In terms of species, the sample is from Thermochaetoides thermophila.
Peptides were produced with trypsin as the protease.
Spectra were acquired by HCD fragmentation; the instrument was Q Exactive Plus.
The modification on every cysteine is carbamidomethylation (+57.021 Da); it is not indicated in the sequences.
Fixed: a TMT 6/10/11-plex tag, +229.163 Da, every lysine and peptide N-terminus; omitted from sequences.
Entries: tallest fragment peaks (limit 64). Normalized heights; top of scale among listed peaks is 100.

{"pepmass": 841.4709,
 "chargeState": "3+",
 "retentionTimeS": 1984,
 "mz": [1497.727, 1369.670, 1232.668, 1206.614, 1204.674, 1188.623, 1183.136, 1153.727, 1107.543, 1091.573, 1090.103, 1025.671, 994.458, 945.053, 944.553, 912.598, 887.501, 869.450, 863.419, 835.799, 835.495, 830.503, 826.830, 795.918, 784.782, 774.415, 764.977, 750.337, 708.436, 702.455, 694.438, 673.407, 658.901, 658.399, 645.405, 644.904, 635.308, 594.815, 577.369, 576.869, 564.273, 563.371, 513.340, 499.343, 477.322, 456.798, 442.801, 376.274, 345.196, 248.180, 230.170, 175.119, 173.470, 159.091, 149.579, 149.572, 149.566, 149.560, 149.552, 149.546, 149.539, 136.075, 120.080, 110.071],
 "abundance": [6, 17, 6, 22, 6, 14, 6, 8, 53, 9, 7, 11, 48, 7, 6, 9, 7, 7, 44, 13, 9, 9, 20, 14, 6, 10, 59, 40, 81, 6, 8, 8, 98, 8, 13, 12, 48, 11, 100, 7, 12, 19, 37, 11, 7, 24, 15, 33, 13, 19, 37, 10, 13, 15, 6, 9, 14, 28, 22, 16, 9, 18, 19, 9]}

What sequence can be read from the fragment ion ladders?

Taking the precursor at m/z 841.4709 with its charge of 3+, we get a neutral mass of 2521.391 Da.

y ions read from the C-terminal end; the starting point is water plus a proton (19.018):
y1 175.119: +156.101 = R
y 564.273: +389.154 = a gap that this step does not resolve
y 635.308: +71.035 = A
y 750.337: +115.029 = D
y 863.419: +113.082 = L/I
y 994.458: +131.039 = M
y 1107.543: +113.085 = L/I
y 1206.614: +99.071 = V
y 1369.670: +163.056 = Y
y 1497.727: +128.057 = Q
Step from the last y ion to MH+: 1024.67 = a gap that this step does not resolve

The b-ion series, read from the N-terminus, with a start of 1.007 (one proton):
b1 345.196: +344.189 = D with the terminal +229.16
b2 702.455: +357.259 = K(+229.16)
b4 912.598: +210.143 = a gap (could be L/I + P, in either order)
b5 1025.671: +113.073 = L/I
b6 1153.727: +128.056 = Q

What the steps support is DK[gap 210.143]LQYVLMLDA[gap 389.154]R; they leave the rest open. L = Leu or Ile.

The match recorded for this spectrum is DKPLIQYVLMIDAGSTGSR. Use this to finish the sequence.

210.143 Da is PL, whose residues add up to 210.137.
389.154 Da is GSTGS, whose residues add up to 389.155.
Calculated mass 2521.398 Da; observed 2521.391 Da.

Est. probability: 99%
Fragment annotation:
- imm(Y), 136.075
- y1+, 175.119
- tag ion, 230.170
- b1+, 345.196
- b4++, 456.798
- b5++, 513.340
- y6+, 564.273
- b6++, 577.369
- y7+, 635.308
- b7++, 658.901
- b2+, 702.455
- b8++, 708.436
- y8+, 750.337
- b9++, 764.977
- b10++, 830.503
- precursor-NH3+++, 835.799
- y9+, 863.419
- b4+, 912.598
- b12++, 944.553
- b12++ 13C, 945.053
- y10+, 994.458
- b5+, 1025.671
- y11+, 1107.543
- b6+, 1153.727
- y12+, 1206.614
- y13+, 1369.670
- y14+, 1497.727